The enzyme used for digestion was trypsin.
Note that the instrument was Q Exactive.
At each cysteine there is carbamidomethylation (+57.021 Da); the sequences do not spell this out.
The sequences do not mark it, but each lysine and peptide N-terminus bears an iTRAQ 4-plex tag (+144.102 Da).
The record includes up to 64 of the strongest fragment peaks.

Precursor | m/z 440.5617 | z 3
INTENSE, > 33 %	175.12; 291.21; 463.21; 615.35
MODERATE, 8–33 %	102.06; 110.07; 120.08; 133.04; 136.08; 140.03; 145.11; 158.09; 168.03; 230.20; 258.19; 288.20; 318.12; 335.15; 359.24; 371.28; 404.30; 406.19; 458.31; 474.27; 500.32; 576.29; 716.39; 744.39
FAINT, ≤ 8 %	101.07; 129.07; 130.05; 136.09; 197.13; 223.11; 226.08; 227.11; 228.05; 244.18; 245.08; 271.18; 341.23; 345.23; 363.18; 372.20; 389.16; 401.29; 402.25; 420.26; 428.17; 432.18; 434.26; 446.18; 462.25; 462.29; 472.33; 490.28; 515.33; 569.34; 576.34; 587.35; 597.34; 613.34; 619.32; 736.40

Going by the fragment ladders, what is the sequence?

For precursor m/z 440.5617 and charge 3+: neutral mass 1318.663 Da.

The y ions, taken from the C-terminus, build up from water plus a proton (19.018):
y1 175.12: +156.10 = R
y2 335.15: +160.03 = C(+57.02)
y3 406.19: +71.04 = A
y4 463.21: +57.02 = G
y5 576.29: +113.08 = L/I
Difference between MH+ and the last y ion: 743.38 = an unassigned stretch

b-ion series, N-terminus onward, starting at 1.007 (a proton):
b1 258.19: +257.18 = L/I with the terminal +144.10
b2 371.28: +113.09 = L/I
b3 500.32: +129.04 = E
b4 615.35: +115.03 = D
b5 744.39: +129.04 = E

The spectrum is assigned to LIEDEIGACR, calculated mass 1318.667 Da. Caveat: nothing in these steps tells L from I.

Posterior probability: 99%
Peaks accounted for: 101.07 = int(GA-CO), 102.06 = imm. E, 129.07 = int(GA), 133.04 = imm. C(cam), 145.11 = cleaved tag, 158.09 = y1-NH3, 175.12 = y1, 230.20 = a1, 245.08 = int(ED), 258.19 = b1, 318.12 = y2-NH3, 335.15 = y2, 371.28 = b2, 389.16 = y3-NH3, 406.19 = y3, 446.18 = y4-NH3, 463.21 = y4, 472.33 = a3, 500.32 = b3, 576.29 = y5, 587.35 = a4, 597.34 = b4-H2O, 615.35 = b4, 716.39 = a5, 744.39 = b5